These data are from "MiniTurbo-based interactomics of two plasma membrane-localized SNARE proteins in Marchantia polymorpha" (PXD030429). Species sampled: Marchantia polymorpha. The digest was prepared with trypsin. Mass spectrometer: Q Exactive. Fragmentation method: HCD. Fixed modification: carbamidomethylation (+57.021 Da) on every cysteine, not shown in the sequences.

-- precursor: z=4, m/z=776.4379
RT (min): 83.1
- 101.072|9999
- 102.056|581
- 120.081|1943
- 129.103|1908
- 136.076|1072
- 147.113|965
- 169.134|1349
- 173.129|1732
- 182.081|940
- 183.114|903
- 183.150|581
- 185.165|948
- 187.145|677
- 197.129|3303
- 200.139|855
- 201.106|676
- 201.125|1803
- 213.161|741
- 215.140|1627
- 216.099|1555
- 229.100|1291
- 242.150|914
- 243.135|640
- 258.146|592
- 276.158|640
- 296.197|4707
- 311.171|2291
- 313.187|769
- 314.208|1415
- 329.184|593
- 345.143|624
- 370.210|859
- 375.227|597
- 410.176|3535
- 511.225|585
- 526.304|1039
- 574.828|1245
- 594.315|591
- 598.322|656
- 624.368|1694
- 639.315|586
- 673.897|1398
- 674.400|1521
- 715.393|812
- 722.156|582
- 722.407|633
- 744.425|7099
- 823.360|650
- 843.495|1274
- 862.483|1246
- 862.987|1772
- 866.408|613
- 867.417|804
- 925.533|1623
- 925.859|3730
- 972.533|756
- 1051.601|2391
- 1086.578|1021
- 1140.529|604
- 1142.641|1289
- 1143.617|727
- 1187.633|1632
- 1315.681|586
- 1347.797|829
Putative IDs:
1) LSQPTLMRPEIIPVVIQTNEVPSGKVEK: 90%
Theoretical neutral mass: 3101.7159 Da
Precursor error: +2.1 ppm
Species: Marchantia polymorpha
Measured neutral mass: 3101.722 Da
Annotated peaks: 147.113 [y1 +K]; 276.158 [y2 +E]; 375.227 [y3 +V]; 744.425 [y7]; 843.495 [y8 +V]; 972.533 [y9 +E]; 1086.578 [y10 +N]; 1187.633 [y11 +T]; 594.315 [y11^2+]; 1315.681 [y12 +Q]; 862.483 [y16^2+]; 925.533 [y25^3+]; 201.125 [b2 +LS]; 329.184 [b3 +Q]; 129.103 [y1-H2O]; 258.146 [y2-H2O]; 183.114 [b2-H2O]; 311.171 [b3-H2O]; 173.129 [a2]; 296.197 [int PVV]; 345.143 [int TNE]; 370.210 [int PSGK]; 598.322 [int PSGKVE]; 101.072 [imm. Q]; 102.056 [imm. E]; 862.987 [y16^2+ iso1]; 925.859 [y25^3+ iso1]